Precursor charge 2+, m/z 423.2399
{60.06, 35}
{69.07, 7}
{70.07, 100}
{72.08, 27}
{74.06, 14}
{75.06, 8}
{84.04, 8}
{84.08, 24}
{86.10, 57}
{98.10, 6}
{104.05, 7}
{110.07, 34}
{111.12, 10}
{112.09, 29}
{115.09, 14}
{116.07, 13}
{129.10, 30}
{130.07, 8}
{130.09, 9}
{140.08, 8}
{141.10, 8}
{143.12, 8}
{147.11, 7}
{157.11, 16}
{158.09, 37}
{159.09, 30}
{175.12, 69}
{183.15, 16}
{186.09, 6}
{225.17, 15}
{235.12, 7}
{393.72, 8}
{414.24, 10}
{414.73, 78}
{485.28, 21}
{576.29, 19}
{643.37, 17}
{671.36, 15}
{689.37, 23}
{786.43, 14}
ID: RLASGWR - 0.98
PTMs: none
Mass error: -1.8 ppm
Share of listed intensity explained: 48%
Bond coverage: 4 of 6
Peak assignments: {"y1": 175.12, "y5": 576.29, "y6": 689.37, "b5": 485.28, "b6": 671.36, "y1-H2O": 157.11, "y1-NH3": 158.09, "a6": 643.37, "precursor-H2O++": 414.24, "precursor-NH3++": 414.73, "imm. L/I": 86.10, "imm. R-NH3": 112.09, "imm. W": 159.09}

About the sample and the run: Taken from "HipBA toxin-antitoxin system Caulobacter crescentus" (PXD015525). In terms of species, the sample is from Caulobacter vibrioides NA1000. The sample: strain: NA1000; material: cells; genotype: wild type; time: exponential phase; medium: PYE; extract: SCX fraction, IMAC phosphopeptide enrichment. The peptides result from digestion with trypsin. Spectra from Q Exactive, fragmentation method HCD.